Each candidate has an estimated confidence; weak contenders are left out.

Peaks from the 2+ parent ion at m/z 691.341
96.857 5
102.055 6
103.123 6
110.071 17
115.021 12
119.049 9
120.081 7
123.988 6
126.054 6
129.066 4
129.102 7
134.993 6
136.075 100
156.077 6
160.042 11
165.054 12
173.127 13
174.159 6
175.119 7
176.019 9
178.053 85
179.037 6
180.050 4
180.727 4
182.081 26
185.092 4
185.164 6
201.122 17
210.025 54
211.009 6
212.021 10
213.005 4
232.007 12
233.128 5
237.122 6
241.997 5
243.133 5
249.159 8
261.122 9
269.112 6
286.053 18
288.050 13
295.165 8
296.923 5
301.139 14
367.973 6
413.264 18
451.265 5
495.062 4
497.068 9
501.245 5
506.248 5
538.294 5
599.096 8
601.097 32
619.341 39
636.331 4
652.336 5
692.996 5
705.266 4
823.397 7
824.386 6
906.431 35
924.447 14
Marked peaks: 110.07: imm H | 136.08: imm Y | 173.13: a2 | 182.08: y1 | 201.12: b2 | 295.17: y2 | 451.27: b4 | 538.29: b5 | 652.34: b6 | 823.40: b8 | 906.43: b9-H2O | 924.45: b9
Best hit: SLLHSNGNTYLY, probability 99%
Mods: none
Elemental formula: C62H92N16O20
Explained intensity: 31%
Bonds covered: 8 of 11
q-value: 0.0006
Stretches of unproven order: S1-L2, L3-H4, G7-N8

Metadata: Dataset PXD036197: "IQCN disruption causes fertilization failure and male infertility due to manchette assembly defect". Species sampled: Mus musculus. Sample details: strain: C57BL/6J; material: testis; time: 8 weeks of age; extract: calmodulin immunoprecipitation eluate. Digestion was done with trypsin. Spectra were acquired on Q Exactive HF. Fragments with a clear isotope pattern were recalculated as singly charged ions.